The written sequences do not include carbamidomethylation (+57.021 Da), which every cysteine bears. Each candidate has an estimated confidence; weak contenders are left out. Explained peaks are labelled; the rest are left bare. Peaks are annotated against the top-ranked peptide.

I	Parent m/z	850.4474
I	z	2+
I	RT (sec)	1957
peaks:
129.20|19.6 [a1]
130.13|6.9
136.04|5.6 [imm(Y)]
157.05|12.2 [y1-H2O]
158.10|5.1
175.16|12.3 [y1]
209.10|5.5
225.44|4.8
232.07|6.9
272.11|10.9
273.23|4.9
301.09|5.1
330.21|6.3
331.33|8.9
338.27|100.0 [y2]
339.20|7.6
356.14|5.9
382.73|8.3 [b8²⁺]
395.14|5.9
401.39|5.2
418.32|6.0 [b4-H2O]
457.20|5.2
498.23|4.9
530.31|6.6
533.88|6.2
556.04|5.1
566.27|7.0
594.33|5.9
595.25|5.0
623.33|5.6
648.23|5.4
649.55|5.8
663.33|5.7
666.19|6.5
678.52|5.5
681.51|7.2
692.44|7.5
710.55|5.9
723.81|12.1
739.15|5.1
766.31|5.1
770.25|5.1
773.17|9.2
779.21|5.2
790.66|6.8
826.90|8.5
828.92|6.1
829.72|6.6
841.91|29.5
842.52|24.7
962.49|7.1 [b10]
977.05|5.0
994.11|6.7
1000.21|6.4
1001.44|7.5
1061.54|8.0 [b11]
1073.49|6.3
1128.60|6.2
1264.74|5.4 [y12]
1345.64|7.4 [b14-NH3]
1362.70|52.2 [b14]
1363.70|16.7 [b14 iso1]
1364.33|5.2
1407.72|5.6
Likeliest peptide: RHAAGAEAVVVSVDYR 90%
Theoretical neutral mass: 1698.8802 Da; Error: +0.0 ppm; Matched intensity: 42%; Cleavages seen: 6 of 15; Observed mass: 1698.880 Da; Residues the ladder does not order: R1-A4, G5-A8, S12-D14

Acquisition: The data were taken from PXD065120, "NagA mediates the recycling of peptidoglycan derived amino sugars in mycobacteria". Sample source (organism): Mycolicibacterium smegmatis. Sample conditions: material: whole cells; medium: Middlebrook 7H9; time: mid-exponential phase (OD600 0.8); genotype: nagA deletion mutant. Digested with trypsin. Instrument: Orbitrap Fusion. Fragments were measured at unit resolution, so match them within 0.5 m/z.